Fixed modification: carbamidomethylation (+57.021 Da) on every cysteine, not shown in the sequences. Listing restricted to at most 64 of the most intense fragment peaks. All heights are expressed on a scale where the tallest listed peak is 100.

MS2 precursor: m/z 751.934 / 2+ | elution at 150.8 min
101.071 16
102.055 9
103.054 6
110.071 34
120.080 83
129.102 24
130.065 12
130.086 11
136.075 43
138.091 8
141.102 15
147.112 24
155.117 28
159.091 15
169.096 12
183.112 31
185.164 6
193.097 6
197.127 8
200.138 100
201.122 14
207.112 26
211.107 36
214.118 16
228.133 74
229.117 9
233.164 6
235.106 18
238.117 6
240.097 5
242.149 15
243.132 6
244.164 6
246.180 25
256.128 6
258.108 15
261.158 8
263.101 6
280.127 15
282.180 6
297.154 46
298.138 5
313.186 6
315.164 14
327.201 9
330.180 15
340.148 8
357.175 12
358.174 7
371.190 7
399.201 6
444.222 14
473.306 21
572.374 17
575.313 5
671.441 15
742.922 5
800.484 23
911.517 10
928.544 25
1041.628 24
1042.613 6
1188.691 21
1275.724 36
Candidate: NLSFLQEVVNIVK
ID confidence: firm, 99%
Other contenders: -
Calculated monoisotopic mass: 1501.8504 Da
Bonds covered: 10 of 12
Species: Brugia malayi
Measured neutral mass: 1501.853 Da
Residues the ladder does not order: N1-L2, N10-I11
Assignments:
101.07,Q immonium
102.06,E immonium
120.08,F immonium
129.10,y1-H2O+
130.09,y1-NH3+
147.11,y1+
183.11,int(LS-H2O)
200.14,a2+
201.12,int(LS)
207.11,int(SF-CO)
211.11,b2-NH3+
214.12,int(VN)
228.13,b2+
229.12,int(EV)
233.16,int(FL-CO)
235.11,int(SF)
240.10,int(QE-H2O)
242.15,int(LQ)
246.18,y2+
258.11,int(QE)
261.16,int(FL)
297.15,b3-H2O+
298.14,b3-NH3+
313.19,int(VVN)
315.16,b3+
327.20,int(VNI)
357.18,int(QEV)
371.19,int(LQE)
444.22,b4-H2O+
473.31,y4+
572.37,y5+
575.31,b5+
671.44,y6+
742.92,p-H2O++
800.48,y7+
911.52,y8-NH3+
928.54,y8+
1041.63,y9+
1188.69,y10+
1275.72,y11+

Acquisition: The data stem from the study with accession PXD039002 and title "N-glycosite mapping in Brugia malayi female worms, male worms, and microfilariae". In terms of species, the sample is from Brugia malayi. Digestion protease: trypsin. Precursors were fragmented using HCD; instrument: Q Exactive.